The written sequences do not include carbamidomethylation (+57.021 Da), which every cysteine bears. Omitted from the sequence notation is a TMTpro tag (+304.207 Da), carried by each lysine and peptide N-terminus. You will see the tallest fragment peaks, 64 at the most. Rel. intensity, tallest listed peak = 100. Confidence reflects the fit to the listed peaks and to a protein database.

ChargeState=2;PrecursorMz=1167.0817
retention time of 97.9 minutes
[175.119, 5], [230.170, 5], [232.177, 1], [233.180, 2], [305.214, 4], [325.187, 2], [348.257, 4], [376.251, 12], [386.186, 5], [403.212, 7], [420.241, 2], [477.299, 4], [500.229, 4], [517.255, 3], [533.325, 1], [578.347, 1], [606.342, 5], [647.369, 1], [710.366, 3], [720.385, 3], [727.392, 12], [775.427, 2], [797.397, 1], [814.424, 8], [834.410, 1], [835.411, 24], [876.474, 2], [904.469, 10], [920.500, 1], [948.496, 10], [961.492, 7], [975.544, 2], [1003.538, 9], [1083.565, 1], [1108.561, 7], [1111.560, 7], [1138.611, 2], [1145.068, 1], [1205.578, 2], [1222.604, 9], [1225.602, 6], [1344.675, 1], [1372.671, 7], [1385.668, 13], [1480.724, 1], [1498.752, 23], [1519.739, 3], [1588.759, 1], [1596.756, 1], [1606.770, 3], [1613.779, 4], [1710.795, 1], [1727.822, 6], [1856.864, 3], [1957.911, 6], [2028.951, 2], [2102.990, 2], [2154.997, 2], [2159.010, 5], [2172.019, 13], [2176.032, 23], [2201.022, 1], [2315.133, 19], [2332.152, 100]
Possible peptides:
- ATENDIYNFFSPLNPMR (0.99)
Modifications: only the fixed ones
Molecular formula: C99[13C]7H158N24[15N]2O31S
Calculated monoisotopic mass: 2332.1483 Da
Explained intensity: 53%
Protein: Heterogeneous nuclear ribonucleoprotein H2 (Hnrnph2, Q6AY09)
Protein positions: 300-316
Species: Rattus norvegicus
Measured neutral mass: 2332.149 Da
Order taken from the database: P12-L13, P15-M16
Peak assignments:
ion	m/z
y1 +R	175.119
y3 +PM	403.212
y4 +N	517.255
y6 +PL	727.392
y7 +S	814.424
y8 +F	961.492
y9 +F	1108.561
y10 +N	1222.604
y11 +Y	1385.668
y12 +I	1498.752
y13 +D	1613.779
y14 +N	1727.822
y15 +E	1856.864
y16 +T	1957.911
b1 +A	376.251
b2 +T	477.299
b3 +E	606.342
b4 +N	720.385
b5 +D	835.411
b6 +I	948.496
b7 +Y	1111.560
b8 +N	1225.602
b9 +F	1372.671
b10 +F	1519.739
b11 +S	1606.770
y3-NH3	386.186
y4-NH3	500.229
y6-NH3	710.366
y7-NH3	797.397
y10-NH3	1205.578
y13-NH3	1596.756
y14-NH3	1710.795
b11-H2O	1588.759
a1	348.257
a3	578.347
a6	920.500
a7	1083.565
a9	1344.675
internal PLN	325.187
intact tag	305.214

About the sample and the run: Sample organism: Rattus norvegicus. The sample: material: hippocampus; time: young adult (8 weeks old at start); tmt mix: ethanol gavage and water gavage rats; fraction: 11. The enzyme used for digestion was trypsin. These spectra were measured on Q Exactive HF.